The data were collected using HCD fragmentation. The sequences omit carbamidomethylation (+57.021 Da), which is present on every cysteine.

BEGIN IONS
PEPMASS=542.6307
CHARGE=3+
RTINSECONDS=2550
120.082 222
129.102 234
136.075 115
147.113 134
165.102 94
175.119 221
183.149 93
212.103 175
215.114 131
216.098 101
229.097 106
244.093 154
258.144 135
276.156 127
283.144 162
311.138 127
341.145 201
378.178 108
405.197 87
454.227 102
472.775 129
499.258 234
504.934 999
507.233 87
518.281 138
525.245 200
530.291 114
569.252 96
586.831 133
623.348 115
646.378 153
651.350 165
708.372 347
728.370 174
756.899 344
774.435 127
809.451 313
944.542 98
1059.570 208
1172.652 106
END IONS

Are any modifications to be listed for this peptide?
No.

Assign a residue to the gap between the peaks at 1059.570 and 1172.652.
The gap is 113.082, which matches leucine or isoleucine (L/I), residue mass 113.084.

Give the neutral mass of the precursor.
From (m/z − 1.00728) × 3 we get 1624.870 Da.

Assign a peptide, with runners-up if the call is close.
LPNEIDGLQKLEEK
Match probability: 99%

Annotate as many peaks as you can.
147.113 is y1; 276.156 is y2; 405.197 is y3; 518.281 is y4; 646.378 is y5; 774.435 is y6; 944.542 is y8; 472.775 is y8^2; 1059.570 is y9; 530.291 is y9^2; 1172.652 is y10; 586.831 is y10^2; 651.350 is y11^2; 708.372 is y12^2; 756.899 is y13^2; 504.934 is y13^3; 454.227 is b4; 129.102 is y1-H2O; 258.144 is y2-H2O; 183.149 is a2; 341.145 is internal-PNE